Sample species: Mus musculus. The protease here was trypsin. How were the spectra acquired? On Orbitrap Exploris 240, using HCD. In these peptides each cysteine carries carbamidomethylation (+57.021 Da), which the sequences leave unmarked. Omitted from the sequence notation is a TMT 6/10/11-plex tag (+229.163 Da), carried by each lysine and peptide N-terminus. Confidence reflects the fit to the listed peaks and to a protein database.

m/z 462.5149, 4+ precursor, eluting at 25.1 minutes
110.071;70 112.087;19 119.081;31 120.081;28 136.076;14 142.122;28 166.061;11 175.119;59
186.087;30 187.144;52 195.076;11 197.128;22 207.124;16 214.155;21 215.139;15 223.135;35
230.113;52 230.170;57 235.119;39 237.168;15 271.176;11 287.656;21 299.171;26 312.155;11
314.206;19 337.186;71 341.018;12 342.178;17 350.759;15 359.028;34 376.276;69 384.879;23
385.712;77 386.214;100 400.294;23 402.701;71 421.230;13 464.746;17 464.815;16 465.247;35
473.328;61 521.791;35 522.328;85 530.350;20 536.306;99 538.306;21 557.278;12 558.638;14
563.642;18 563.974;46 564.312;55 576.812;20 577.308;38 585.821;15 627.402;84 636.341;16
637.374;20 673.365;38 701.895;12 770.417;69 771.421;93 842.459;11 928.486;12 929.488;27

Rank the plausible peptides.
IKVEN[+0.9840]TEENRR (0.99)

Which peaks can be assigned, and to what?
m/z 522.328: b5++
m/z 402.701: y6++
m/z 175.119: y1+
m/z 230.170: cleaved tag
m/z 235.119: y5+++
m/z 223.135: y3++
m/z 400.294: b3++
m/z 287.656: y4++
m/z 637.374: b7++
m/z 112.087: immonium R-NH3
m/z 464.815: b4++
m/z 350.759: b2++
m/z 557.278: y4-NH3+
m/z 701.895: b8++

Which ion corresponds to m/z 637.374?
The ion observed at m/z 637.374 is b7++. It represents the first 7 residues (IKVENTE), charge 2+.